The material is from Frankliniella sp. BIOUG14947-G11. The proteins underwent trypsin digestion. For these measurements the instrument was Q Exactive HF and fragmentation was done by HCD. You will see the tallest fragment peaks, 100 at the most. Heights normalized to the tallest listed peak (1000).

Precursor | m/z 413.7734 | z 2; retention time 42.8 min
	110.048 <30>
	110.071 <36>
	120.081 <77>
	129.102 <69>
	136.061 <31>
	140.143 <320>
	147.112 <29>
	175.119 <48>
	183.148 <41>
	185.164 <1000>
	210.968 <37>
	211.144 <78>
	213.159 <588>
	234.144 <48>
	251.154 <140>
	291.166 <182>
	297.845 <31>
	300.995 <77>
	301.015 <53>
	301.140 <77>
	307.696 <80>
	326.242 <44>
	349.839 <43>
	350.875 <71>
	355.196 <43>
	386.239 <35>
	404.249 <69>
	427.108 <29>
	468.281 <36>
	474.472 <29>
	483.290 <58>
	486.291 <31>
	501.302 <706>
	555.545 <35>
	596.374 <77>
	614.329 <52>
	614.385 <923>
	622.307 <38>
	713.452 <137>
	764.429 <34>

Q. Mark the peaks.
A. 129.10 is y1-H2O+, 147.11 is y1+, 183.15 is int LP-CO, 185.16 is a2+, 211.14 is int LP, 213.16 is b2+, 234.14 is y2+, 251.15 is y5++, 291.17 is y3+, 307.70 is y6++, 326.24 is b3+, 355.20 is int PLGS, 386.24 is y4-H2O+, 404.25 is y4+, 483.29 is y5-H2O+, 501.30 is y5+, 596.37 is y6-H2O+, 614.39 is y6+, 713.45 is y7+

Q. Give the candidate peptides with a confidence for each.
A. {"LVLPLGSK": "almost certain"}

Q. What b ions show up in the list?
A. b2 and b3.

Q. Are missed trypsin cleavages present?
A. None.

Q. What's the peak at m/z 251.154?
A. The ion y5++ gives the peak at m/z 251.154; it corresponds to the last 5 residues (PLGSK), charge 2+.